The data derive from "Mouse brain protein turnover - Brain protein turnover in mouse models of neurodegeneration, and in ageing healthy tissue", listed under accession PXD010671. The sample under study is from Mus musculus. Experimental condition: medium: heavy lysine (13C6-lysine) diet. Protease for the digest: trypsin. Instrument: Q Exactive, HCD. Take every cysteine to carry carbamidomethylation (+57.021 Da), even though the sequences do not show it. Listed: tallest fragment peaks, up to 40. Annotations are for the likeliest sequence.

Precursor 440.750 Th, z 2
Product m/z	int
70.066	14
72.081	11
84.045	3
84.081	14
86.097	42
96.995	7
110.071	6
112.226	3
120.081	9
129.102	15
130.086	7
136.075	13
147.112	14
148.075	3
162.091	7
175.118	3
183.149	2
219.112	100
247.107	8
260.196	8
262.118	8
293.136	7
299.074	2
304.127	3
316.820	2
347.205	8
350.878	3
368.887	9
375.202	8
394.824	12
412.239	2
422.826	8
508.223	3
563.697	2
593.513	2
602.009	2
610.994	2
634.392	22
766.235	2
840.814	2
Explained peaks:
- 147.112: y1 +K
- 260.196: y2 +I
- 634.392: y6
- 84.045: b1 +[Delta:H(2)C(2)]-G
- 247.107: b2 +Y
- 304.127: b3 +G
- 508.223: b5 +FG
- 129.102: y1-H2O
- 130.086: y1-NH3
- 219.112: a2
- 262.118: internal-GFG
- 375.202: internal-GFGL
- 84.081: imm(K-NH3)
- 86.097: imm(L/I)
- 120.081: imm(F)
- 136.075: imm(Y)
Candidate: [Delta:H(2)C(2)]-GYGFGLIK [60%]; alternatively M[Oxidation]VNFLLK [25%]; alternatively something else [15%]
The fragments do not clearly separate these candidates.
Neutral mass: 879.485 Da